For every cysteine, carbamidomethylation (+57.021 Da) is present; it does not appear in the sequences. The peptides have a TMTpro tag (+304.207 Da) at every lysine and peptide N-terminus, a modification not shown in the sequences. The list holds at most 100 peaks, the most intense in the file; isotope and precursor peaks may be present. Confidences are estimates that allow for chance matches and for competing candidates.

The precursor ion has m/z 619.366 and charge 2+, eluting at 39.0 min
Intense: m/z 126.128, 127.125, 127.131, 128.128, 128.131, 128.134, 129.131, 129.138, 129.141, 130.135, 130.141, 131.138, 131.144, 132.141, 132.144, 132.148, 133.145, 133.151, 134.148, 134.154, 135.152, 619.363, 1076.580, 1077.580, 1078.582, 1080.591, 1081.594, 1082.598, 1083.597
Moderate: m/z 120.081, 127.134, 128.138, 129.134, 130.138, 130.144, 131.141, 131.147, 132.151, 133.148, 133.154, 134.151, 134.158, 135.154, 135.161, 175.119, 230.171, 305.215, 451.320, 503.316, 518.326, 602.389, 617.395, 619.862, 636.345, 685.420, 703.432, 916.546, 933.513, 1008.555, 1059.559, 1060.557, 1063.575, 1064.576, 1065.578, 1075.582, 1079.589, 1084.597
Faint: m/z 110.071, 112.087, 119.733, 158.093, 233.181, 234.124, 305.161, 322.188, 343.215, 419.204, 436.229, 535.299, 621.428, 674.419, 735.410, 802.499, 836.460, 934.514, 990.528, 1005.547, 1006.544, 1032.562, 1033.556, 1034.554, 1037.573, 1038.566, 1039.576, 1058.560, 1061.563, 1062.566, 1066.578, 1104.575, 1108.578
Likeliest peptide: PTVTVNFR
Reliability: 99%
Chemical formula: C50[13C]7H93N13[15N]2O15
Theoretical neutral mass: 1236.7151 Da
Share of listed intensity explained: 71%
Backbone bonds with an ion: 7 of 7
From protein: Eukaryotic translation initiation factor 4 gamma 1 (EIF4G1, Q04637)
Species: Homo sapiens
Precursor neutral mass: 1236.717 Da
Stretches of unproven order: none
Assignments: immonium R-NH3 112.087; immonium F 120.081; reporter 126.128; reporter 127.125; reporter 127.131; reporter 127.134; reporter 128.128; reporter 128.131; reporter 128.134; reporter 128.138; reporter 129.131; reporter 129.134; reporter 129.138; reporter 129.141; reporter 130.135; reporter 130.138; reporter 130.141; reporter 130.144; reporter 131.138; reporter 131.141; reporter 131.144; reporter 131.147; reporter 132.141; reporter 132.144; reporter 132.148; reporter 132.151; reporter 133.145; reporter 133.148; reporter 133.151; reporter 133.154; reporter 134.148; reporter 134.151; reporter 134.154; reporter 134.158; reporter 135.152; reporter 135.154; reporter 135.161; y1-NH3 158.093; y1 175.119; y2-NH3 305.161; intact tag 305.215; y2 322.188; y3-NH3 419.204; y3 436.229; b2 503.316; y4 535.299; b3 602.389; precursor++ 619.363; precursor++ 13C 619.862; y5 636.345; b4-H2O 685.420; b4 703.432; y6 735.410; b5 802.499; y7 836.460; b6 916.546

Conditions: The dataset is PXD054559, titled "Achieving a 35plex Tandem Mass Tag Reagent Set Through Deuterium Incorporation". The sample was sourced from Homo sapiens. Sample conditions: material: cells. Digested with trypsin. The fragmentation method was HCD.